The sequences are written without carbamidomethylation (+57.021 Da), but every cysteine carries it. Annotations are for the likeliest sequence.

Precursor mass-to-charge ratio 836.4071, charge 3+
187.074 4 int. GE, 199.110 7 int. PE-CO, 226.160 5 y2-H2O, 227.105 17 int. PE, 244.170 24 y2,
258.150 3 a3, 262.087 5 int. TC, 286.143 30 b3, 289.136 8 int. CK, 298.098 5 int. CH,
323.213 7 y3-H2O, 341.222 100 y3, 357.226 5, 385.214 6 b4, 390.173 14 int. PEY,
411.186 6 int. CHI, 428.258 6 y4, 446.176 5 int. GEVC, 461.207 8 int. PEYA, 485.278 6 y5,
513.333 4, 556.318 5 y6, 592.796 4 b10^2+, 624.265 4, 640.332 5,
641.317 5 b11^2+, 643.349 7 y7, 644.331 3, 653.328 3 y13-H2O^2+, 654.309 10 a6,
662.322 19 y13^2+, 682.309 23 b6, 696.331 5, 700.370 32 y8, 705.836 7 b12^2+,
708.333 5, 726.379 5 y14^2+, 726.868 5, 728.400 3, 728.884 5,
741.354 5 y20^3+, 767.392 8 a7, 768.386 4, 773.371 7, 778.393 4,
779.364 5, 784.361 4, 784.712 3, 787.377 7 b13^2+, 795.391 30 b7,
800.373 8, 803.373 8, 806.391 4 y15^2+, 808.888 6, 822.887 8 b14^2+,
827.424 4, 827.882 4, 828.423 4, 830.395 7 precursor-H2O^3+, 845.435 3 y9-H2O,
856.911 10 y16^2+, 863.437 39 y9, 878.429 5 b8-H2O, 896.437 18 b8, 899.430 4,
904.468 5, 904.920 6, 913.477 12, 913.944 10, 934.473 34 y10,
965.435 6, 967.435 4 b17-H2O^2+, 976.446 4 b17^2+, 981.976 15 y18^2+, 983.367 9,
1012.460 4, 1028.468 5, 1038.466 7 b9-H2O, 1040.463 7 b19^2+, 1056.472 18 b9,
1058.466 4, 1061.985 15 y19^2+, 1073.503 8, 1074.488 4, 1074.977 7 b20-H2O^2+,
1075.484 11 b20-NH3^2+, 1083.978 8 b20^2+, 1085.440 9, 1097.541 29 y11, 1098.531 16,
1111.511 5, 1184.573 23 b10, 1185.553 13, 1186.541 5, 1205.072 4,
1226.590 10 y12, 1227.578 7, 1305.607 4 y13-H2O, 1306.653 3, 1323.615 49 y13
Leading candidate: VGEVCHITCKPEYAYGSAGSPPK - 0.99
Calculated monoisotopic mass: 2506.1621 Da | Error: +14.9 ppm | Bond coverage: 19 of 22 | Neutral mass: 2506.199 Da

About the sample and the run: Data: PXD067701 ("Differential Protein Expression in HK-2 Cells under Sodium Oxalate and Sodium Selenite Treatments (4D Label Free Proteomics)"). Sample origin: Homo sapiens. The sample: strain: HK-2; material: cells. Digested with trypsin. Fragmentation by HCD; spectra measured on Q Exactive.